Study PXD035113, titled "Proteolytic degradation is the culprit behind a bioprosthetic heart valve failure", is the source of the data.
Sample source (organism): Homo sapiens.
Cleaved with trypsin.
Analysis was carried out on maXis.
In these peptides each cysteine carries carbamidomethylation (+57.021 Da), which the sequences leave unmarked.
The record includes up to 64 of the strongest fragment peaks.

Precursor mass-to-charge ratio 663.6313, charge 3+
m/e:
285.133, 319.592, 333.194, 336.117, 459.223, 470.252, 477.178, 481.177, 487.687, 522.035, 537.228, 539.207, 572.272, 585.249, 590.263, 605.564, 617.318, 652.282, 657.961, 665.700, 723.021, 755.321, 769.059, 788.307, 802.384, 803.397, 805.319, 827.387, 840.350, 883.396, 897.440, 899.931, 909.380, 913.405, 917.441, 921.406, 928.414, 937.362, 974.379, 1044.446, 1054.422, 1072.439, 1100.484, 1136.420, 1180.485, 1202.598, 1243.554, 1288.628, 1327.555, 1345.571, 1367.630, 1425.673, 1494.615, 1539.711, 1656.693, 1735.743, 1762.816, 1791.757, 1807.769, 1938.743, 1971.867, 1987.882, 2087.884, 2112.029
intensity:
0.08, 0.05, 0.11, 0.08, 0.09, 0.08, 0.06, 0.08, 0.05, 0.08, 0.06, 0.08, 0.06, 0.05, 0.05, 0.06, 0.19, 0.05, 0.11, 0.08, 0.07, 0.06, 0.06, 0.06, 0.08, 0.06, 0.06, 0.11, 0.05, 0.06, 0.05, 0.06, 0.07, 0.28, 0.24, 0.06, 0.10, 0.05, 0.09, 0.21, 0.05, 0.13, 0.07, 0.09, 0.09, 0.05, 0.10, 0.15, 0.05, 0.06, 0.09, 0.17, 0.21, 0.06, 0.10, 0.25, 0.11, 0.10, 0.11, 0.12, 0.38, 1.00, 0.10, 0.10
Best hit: YGDNNHSQGVNWFHWK
Estimated probability: 0.99
Modified residues: none
Molecular formula: C91H117N27O25
Theoretical neutral mass: 1987.8714 Da
Precursor error: +0.3 ppm
Matched intensity: 34%
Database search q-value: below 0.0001
Source protein: Tenascin (TNC, P24821)
Location: 2158-2173
Organism: Homo sapiens
Observed mass: 1987.872 Da
Matched peaks: 333.194 y(2); 336.117 b(3); 459.223 y(6)^2; 470.252 y(3); 481.177 int(DNNH); 617.318 y(4); 657.961 precursor-NH3^3; 788.307 b(7); 803.397 y(5); 827.387 y(13)^2; 913.405 y(15)^2; 917.441 y(6); 1044.446 a(10); 1054.422 b(10)-H2O; 1072.439 b(10); 1288.628 y(10); 1425.673 y(11); 1539.711 y(12); 1656.693 b(14); 1807.769 y(15)-H2O